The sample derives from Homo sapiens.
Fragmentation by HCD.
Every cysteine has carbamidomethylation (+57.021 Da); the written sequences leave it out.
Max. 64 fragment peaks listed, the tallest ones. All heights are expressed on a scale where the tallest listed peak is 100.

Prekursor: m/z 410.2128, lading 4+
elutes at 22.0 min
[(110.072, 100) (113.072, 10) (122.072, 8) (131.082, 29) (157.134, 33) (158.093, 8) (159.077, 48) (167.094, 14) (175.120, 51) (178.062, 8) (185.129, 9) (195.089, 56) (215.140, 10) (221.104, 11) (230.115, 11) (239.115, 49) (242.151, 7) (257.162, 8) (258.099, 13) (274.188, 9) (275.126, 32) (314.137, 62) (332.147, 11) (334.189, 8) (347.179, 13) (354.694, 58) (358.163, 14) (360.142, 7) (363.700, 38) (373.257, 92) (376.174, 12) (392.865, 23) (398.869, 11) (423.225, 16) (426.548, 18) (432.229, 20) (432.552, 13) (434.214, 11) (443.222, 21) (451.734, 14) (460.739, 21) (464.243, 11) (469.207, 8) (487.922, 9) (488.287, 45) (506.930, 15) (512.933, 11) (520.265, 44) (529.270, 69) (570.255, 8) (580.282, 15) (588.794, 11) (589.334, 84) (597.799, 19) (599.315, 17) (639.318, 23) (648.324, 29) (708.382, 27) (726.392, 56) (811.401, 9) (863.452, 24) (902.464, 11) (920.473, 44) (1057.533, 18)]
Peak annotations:
175.12  y1 +R
274.19  y2 +V
373.26  y3 +V
488.29  y4 +D
589.33  y5 +T
726.39  y6 +H
363.70  y6(2+)
863.45  y7 +H
432.23  y7(2+)
920.47  y8 +G
460.74  y8(2+)
1057.53  y9 +H
529.27  y9(2+)
597.80  y10(2+) +H
398.87  y10(3+)
648.32  y11(2+) +T
432.55  y11(3+)
512.93  y14(3+) +GAI
159.08  b2 +TG
230.12  b3 +A
158.09  y1-NH3
257.16  y2-NH3
708.38  y6-H2O
354.69  y6-H2O(2+)
423.23  y7-H2O(2+)
902.46  y8-H2O
451.73  y8-H2O(2+)
520.27  y9-H2O(2+)
588.79  y10-H2O(2+)
639.32  y11-H2O(2+)
131.08  a2
157.13  internal-AI-CO
167.09  internal-HG-CO
185.13  internal-AI
195.09  internal-HG
215.14  internal-IT
221.10  internal-TH-H2O
239.12  internal-TH
242.15  internal-GAI
275.13  internal-HH
332.15  internal-HHG
358.16  internal-THH-H2O
376.17  internal-THH
469.21  internal-HHGH
110.07  Imm-H
Putative peptide: TGAITHHGHHTDVVR (prob. 99%)
Modifications: none | Elemental formula: C69H108N26O21 | Precursor error: +2.4 ppm | Matched intensity: 82% | Source protein: Armadillo repeat-containing protein 6 (ARMC6, Q6NXE6) | Residues the ladder does not order: none